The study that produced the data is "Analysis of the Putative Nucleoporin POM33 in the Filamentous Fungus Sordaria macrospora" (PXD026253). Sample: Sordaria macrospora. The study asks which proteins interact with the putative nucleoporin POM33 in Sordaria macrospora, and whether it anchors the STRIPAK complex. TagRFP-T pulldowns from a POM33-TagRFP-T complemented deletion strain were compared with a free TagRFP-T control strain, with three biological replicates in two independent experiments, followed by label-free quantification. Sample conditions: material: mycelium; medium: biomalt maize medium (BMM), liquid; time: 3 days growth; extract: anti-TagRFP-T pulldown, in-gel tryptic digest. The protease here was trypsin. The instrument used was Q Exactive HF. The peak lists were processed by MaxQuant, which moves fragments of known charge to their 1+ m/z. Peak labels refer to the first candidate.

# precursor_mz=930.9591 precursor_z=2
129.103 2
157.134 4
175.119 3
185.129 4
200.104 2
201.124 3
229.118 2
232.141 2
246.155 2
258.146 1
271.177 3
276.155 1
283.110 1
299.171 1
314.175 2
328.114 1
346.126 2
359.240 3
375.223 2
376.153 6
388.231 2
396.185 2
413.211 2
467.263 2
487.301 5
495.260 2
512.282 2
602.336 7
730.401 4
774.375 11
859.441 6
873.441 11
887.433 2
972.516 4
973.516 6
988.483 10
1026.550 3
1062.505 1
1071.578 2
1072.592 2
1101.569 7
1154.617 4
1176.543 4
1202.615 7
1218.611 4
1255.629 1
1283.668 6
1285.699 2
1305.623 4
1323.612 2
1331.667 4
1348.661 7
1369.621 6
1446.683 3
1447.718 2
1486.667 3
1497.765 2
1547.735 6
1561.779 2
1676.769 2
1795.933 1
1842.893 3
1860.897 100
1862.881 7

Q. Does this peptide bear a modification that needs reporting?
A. No, none to report.

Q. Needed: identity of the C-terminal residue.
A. R (arginine).

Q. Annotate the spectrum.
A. 157.13 = a(2), 175.12 = y(1), 185.13 = b(2), 246.16 = y(2), 314.18 = b(3), 328.11 = int(ETD-H2O), 346.13 = int(ETD), 359.24 = y(3), 602.34 = y(5), 730.40 = y(6), 774.38 = y(13) 2+, 859.44 = y(7), 988.48 = y(8), 1101.57 = y(9), 1202.62 = y(10), 1331.67 = y(11), 1446.68 = y(12), 1547.74 = y(13), 1676.77 = y(14), 1860.90 = prec

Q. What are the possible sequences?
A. ALETDETLEEQGWLAR (prob. 0.90)

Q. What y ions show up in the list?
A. y1, y2, y3, y5, y6, y7, y8, y9, y10, y11, y12, y13 and y14.